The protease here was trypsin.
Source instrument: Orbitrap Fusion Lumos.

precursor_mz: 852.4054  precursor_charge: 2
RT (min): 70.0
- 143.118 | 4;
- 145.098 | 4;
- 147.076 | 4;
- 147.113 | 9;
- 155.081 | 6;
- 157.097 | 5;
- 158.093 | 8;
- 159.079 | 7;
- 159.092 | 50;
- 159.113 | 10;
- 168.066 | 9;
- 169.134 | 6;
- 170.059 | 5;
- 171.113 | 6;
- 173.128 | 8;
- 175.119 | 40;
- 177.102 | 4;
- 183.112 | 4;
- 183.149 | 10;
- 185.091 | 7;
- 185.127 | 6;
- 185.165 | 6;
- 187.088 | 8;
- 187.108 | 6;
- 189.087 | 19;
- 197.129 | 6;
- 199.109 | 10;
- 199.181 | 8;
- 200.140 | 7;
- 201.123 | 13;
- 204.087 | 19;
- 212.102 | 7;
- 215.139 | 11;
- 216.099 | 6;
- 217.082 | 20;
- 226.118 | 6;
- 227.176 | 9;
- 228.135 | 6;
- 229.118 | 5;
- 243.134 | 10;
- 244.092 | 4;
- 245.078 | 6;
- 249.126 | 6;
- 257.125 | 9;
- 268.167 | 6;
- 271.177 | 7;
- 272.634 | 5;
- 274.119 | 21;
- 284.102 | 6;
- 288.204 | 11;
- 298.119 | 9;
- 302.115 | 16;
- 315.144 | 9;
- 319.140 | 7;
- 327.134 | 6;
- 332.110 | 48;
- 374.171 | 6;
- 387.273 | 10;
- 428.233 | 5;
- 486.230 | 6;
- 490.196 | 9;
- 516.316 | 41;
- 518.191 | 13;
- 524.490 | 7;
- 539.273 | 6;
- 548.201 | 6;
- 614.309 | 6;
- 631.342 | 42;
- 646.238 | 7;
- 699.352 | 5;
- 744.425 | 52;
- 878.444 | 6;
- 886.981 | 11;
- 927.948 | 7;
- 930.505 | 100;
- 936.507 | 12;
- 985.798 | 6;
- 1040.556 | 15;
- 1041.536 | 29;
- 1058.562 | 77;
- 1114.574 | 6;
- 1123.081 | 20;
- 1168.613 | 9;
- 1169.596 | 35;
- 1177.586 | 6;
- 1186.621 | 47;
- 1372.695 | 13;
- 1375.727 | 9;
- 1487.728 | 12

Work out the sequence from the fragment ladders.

The neutral mass calculated from the precursor m/z 852.4054 and charge 2+ is 1702.796 Da.

Starting from water plus a proton (19.018), the y series reads from the C-terminus:
y1 175.119: +156.101 = R
y2 288.204: +113.085 = L/I
y3 387.273: +99.069 = V
y4 516.316: +129.043 = E
y5 631.342: +115.026 = D
y6 744.425: +113.083 = L/I
y7 930.505: +186.080 = W
y8 1058.562: +128.057 = Q
y9 1186.621: +128.059 = Q
y10 1372.695: +186.074 = W
y11 1487.728: +115.033 = D
Going from the last y ion to the whole peptide (MH+): 216.08 = a gap that fits C + L/I, or D + T, or E + S (order open)

b fragments, read from the N-terminus, starting with one proton (1.007):
b2 217.082: +216.075 = a gap that fits C + L/I, or D + T, or E + S (order open)
b3 332.110: +115.028 = D
b4 518.191: +186.081 = W

The steps fix (216.075 Da)DWQQWLDEVLR, where a mass stands for residues that they leave open. Mass does not tell L from I, so L stands for either.

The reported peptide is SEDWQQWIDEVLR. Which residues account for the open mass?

Gap 216.075 -> SE (216.075)
The peptide's calculated mass is 1702.795 Da.

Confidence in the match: 0.99
Peaks accounted for:
930.505 y7
1058.562 y8
744.425 y6
159.092 Imm-W
332.110 b3
1186.621 y9
631.342 y5
516.316 y4
175.119 y1
1169.596 y9-NH3
1041.536 y8-NH3
274.119 internal DW-CO
217.082 b2
189.087 a2
302.115 internal DW
1040.556 y8-H2O
518.191 b4
1372.695 y10
201.123 internal ID-CO
1487.728 y11
288.204 y2
387.273 y3
1168.613 y9-H2O
490.196 a4
315.144 internal WQ
257.125 internal QQ
158.093 y1-NH3
271.177 y2-NH3
614.309 y5-NH3
245.078 internal ED
428.233 internal QWI
229.118 internal ID